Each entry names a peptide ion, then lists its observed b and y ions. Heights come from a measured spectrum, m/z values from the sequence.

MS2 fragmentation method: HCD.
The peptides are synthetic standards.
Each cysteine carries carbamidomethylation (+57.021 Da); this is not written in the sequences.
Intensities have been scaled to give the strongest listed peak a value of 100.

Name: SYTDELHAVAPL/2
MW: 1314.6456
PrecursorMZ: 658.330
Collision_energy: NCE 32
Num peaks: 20
132.102 1 y1
229.155 100 y2
251.103 8 b2
300.192 11 y3
352.150 2 b3
423.685 1 b7++
459.204 1 b8++
467.177 1 b4
533.282 1 y10++
592.783 1 b11++
607.356 2 y6
709.304 2 b6
720.440 1 y7
846.363 11 b7
849.483 1 y8
917.400 22 b8
964.510 1 y9
1016.468 17 b9
1065.557 3 y10
1087.505 16 b10

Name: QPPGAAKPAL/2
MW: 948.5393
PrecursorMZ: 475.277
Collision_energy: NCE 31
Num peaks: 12
132.102 8 y1
203.139 3 y2
226.119 26 b2
300.192 45 y3
362.721 87 y8++
409.730 8 b9++
411.248 10 y9++
428.287 11 y4
499.324 14 y5
570.361 9 y6
627.382 31 y7
724.435 100 y8

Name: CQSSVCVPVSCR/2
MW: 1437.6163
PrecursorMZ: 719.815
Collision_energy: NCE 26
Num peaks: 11
175.119 8 y1
289.096 32 b2
376.129 8 b3
422.182 15 y3
618.303 100 y5
717.371 23 y6
821.328 13 b7
877.402 58 y7
976.470 18 y8
1063.502 34 y9
1150.534 60 y10